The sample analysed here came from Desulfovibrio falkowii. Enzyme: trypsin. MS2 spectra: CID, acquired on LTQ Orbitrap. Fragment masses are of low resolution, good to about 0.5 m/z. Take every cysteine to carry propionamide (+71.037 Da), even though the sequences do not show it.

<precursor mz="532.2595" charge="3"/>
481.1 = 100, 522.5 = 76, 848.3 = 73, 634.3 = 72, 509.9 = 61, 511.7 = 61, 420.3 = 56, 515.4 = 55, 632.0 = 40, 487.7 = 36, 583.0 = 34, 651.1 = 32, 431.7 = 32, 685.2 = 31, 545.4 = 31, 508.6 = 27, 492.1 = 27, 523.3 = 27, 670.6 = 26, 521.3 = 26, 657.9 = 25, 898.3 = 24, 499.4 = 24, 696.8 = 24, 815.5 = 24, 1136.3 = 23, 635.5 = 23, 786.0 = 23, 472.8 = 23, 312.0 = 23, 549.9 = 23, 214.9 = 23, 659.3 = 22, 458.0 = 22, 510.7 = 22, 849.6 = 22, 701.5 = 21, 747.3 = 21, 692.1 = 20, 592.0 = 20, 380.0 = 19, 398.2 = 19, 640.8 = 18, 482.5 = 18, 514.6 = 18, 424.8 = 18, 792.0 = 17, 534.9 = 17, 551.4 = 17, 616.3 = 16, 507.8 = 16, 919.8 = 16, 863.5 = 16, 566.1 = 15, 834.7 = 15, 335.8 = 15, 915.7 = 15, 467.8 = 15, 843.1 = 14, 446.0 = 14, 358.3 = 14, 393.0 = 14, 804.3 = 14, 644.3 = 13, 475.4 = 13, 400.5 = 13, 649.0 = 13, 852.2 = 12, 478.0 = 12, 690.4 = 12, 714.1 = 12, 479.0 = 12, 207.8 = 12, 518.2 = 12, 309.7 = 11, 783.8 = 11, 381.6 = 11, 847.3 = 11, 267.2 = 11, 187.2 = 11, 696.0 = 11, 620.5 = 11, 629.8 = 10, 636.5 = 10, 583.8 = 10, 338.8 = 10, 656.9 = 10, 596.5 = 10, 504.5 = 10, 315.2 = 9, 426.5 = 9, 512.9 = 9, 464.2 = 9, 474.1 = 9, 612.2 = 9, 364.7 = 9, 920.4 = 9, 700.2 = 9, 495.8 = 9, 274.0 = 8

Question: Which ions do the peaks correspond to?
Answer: 464.2 y(4), 634.3 y(6), 747.3 y(7), 509.9 y(10)++, 651.1 y(13)++, 338.8 b(6)++, 848.3 b(8), 424.8 b(8)++, 481.1 b(9)++, 267.2 a(2)

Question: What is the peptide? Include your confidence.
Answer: M[Oxidation]M[Oxidation]GKPVDGLVAGMEK, 98%

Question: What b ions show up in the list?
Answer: b6, b8 and b9.

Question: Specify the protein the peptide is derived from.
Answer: Cytochrome c domain-containing protein (Defa_08780, A0ABQ0E710), residues 52 to 66.

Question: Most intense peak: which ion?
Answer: m/z 481.1: b(9)++, the first 9 residues (MMGKPVDGL), charge 2+.